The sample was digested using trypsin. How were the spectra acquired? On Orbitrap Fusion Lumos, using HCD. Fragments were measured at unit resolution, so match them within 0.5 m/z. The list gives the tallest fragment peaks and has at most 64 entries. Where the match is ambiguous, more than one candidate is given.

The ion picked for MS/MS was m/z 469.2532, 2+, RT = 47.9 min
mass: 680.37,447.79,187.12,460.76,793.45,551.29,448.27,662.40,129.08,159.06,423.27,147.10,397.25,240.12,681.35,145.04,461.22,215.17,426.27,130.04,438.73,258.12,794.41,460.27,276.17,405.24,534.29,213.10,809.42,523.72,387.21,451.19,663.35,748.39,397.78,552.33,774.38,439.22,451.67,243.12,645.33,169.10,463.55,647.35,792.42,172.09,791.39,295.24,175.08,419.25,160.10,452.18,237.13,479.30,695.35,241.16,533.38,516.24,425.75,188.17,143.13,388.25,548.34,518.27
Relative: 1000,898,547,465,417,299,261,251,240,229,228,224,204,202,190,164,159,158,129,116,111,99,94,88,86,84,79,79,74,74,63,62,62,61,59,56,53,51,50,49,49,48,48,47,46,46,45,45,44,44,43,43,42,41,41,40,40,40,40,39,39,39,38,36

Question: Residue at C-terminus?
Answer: K (lysine).

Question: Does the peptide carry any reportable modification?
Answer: No.

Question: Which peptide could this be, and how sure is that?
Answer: KFKEEEK
Reliability: strong, 90%
Close rivals: KKFEEEK - very weak, 5%

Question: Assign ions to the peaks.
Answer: 129.08 is y1-H2O; 147.10 is y1; 258.12 is y2-H2O or b2-H2O; 276.17 is y2 or b2; 405.24 is y3; 460.27 is precursor-H2O²⁺; 461.22 is precursor-NH3²⁺; 533.38 is b4; 534.29 is y4; 662.40 is y5 or b5; 774.38 is b6-NH3; 792.42 is y6-NH3; 809.42 is y6

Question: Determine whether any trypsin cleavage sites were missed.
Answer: Cleavage was missed after K1 and K3, for a total of 2.

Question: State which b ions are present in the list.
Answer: b4.

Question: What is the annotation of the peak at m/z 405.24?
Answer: m/z 405.24 corresponds to y3, i.e. the last 3 residues (EEK), charge 1+.